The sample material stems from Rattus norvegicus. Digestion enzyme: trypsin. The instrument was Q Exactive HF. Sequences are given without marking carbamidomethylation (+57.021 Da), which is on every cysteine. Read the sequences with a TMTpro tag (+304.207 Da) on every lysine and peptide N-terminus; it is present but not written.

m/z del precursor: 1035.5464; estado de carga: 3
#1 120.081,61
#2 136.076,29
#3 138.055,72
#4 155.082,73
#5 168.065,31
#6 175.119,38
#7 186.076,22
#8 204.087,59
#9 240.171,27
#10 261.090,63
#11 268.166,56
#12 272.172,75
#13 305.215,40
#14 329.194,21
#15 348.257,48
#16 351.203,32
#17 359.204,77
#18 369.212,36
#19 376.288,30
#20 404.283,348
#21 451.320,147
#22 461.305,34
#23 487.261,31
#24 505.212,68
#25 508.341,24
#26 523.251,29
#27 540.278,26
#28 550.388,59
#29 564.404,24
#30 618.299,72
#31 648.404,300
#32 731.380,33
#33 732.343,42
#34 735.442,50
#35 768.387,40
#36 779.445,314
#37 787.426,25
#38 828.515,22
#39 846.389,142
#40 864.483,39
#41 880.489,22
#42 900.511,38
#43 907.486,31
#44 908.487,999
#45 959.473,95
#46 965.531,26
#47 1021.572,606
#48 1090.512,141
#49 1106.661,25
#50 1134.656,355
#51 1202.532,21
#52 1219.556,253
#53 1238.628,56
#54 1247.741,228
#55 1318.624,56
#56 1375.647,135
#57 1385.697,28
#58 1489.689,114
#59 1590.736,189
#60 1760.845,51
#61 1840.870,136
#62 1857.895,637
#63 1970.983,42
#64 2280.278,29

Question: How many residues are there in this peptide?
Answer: Length: 25 residues.

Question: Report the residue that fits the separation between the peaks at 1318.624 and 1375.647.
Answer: The residue matching the gap of 57.023 is glycine (G), residue mass 57.021.

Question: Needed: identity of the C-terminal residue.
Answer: Arginine, i.e. R.

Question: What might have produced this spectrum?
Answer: VPFMELIIPGITNGVEMLNNMQSPR, 99%

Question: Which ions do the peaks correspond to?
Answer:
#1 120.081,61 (Imm-F)
#2 136.076,29 (none)
#3 138.055,72 (none)
#4 155.082,73 (PG internal)
#5 168.065,31 (none)
#6 175.119,38 (y1+)
#7 186.076,22 (none)
#8 204.087,59 (none)
#9 240.171,27 (none)
#10 261.090,63 (ME internal)
#11 268.166,56 (IPG internal)
#12 272.172,75 (y2+)
#13 305.215,40 (cleaved tag)
#14 329.194,21 (none)
#15 348.257,48 (none)
#16 351.203,32 (none)
#17 359.204,77 (y3+)
#18 369.212,36 (PGIT internal)
#19 376.288,30 (a1+)
#20 404.283,348 (b1+)
#21 451.320,147 (none)
#22 461.305,34 (none)
#23 487.261,31 (y4+)
#24 505.212,68 (PFME internal)
#25 508.341,24 (none)
#26 523.251,29 (none)
#27 540.278,26 (PGITNG internal)
#28 550.388,59 (none)
#29 564.404,24 (none)
#30 618.299,72 (y5+)
#31 648.404,300 (b3+)
#32 731.380,33 (PFMELI internal)
#33 732.343,42 (y6+)
#34 735.442,50 (none)
#35 768.387,40 (none)
#36 779.445,314 (b4+)
#37 787.426,25 (none)
#38 828.515,22 (none)
#39 846.389,142 (y7+)
#40 864.483,39 (none)
#41 880.489,22 (a5+)
#42 900.511,38 (none)
#43 907.486,31 (none)
#44 908.487,999 (b5+)
#45 959.473,95 (y8+)
#46 965.531,26 (none)
#47 1021.572,606 (b6+)
#48 1090.512,141 (y9+)
#49 1106.661,25 (a7+)
#50 1134.656,355 (b7+)
#51 1202.532,21 (y10-NH3+)
#52 1219.556,253 (y10+)
#53 1238.628,56 (none)
#54 1247.741,228 (b8+)
#55 1318.624,56 (y11+)
#56 1375.647,135 (y12+)
#57 1385.697,28 (none)
#58 1489.689,114 (y13+)
#59 1590.736,189 (y14+)
#60 1760.845,51 (y16+)
#61 1840.870,136 (y17-NH3+)
#62 1857.895,637 (y17+)
#63 1970.983,42 (y18+)
#64 2280.278,29 (none)

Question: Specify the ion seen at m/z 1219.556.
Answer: The annotation at m/z 1219.556 is y10+, which stands for the last 10 residues (EMLNNMQSPR), charge 1+.

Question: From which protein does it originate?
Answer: Sulfotransferase 1 family member D1 (Sult1d1, G3V9R3), residues 79 to 103.